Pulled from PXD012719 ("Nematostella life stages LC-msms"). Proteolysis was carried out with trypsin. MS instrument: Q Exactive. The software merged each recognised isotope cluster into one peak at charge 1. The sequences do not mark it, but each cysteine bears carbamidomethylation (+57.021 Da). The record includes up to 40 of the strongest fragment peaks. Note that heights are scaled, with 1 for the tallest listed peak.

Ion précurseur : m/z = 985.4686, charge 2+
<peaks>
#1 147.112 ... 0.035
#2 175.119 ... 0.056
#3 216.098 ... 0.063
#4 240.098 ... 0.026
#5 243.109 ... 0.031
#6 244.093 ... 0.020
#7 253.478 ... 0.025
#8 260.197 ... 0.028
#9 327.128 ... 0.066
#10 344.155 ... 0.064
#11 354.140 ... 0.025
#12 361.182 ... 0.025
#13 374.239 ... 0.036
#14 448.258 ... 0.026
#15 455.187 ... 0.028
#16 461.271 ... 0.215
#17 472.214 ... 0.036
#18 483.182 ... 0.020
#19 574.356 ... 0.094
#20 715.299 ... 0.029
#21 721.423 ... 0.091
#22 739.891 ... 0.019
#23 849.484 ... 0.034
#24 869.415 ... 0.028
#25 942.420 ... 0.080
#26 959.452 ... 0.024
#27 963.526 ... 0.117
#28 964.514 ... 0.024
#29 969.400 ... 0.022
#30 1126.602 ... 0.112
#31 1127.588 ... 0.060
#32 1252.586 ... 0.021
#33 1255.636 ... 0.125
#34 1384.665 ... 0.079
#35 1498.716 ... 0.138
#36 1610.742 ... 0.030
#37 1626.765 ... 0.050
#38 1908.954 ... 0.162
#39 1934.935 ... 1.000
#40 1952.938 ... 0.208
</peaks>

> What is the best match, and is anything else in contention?
- TNQQNEEYNQFLSNLK - 0.99

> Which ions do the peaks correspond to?
147.112,y(1)+
216.098,b(2)+
243.109,internal-NQ
244.093,internal-NE
260.197,y(2)+
327.128,b(3)-NH3+
344.155,b(3)+
374.239,y(3)+
455.187,b(4)-NH3+
461.271,y(4)+
472.214,b(4)+
574.356,y(5)+
715.299,b(6)+
721.423,y(6)+
849.484,y(7)+
963.526,y(8)+
1255.636,y(10)+
1384.665,y(11)+
1498.716,y(12)+
1626.765,y(13)+

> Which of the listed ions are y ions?
y1, y2, y3, y4, y5, y6, y7, y8, y10, y11, y12 and y13.

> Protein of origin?
C2H2-type domain-containing protein (NEMVEDRAFT_v1g201344, A7RS72), residues 1433 to 1448 (other genes whose proteins hold it: 1).